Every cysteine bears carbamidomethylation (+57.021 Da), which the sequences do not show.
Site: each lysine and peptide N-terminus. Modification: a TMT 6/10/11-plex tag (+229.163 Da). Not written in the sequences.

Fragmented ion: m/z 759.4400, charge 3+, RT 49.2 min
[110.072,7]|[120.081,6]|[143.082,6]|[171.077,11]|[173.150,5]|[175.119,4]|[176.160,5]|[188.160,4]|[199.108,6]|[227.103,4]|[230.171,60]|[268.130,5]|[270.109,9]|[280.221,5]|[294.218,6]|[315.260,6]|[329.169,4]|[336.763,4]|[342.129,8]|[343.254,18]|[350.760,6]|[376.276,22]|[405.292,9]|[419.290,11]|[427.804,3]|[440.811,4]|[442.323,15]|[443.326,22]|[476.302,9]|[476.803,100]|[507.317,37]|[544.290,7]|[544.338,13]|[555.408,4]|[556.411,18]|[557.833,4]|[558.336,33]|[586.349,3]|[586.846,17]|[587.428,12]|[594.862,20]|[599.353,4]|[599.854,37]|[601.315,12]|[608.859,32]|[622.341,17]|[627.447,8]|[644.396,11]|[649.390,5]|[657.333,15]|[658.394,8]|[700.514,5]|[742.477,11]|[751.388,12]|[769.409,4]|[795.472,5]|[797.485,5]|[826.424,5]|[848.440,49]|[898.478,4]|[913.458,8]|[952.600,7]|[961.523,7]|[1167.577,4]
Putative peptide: KLHDYTVLPEDMK
Match confidence: confident
Modified residues: only the fixed ones; Formula: C95[13C]12H173N20[15N]3O28S; Theoretical neutral mass: 2275.2855 Da; Precursor mass error: +5.6 ppm; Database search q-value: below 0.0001; From protein: Nebulin-related-anchoring protein (Nrap, Q80XB4); Protein's organism: Mus musculus
Annotation: y(1) 376.276 | y(2) 507.317 | y(3) 622.341 | y(4) 751.388 | y(5) 848.440 | y(6) 961.523 | b(1) 587.428 | b(1)++ 294.218 | b(2) 700.514 | b(2)++ 350.760 | b(3)++ 419.290 | b(4) 952.600 | b(4)++ 476.803 | b(5)++ 558.336 | b(6)++ 608.859 | b(7)++ 658.394 | b(6)-H2O++ 599.854 | b(7)-H2O++ 649.390 | int(PE-CO) 199.108 | int(PE) 227.103 | int(PED) 342.129 | H immonium 110.072 | whole tag 230.171

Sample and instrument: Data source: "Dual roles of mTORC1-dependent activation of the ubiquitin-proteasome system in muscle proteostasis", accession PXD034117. Organism: Mus musculus. The sample: material: skeletal muscle. Digestion protease: trypsin. Measured on Q Exactive HF.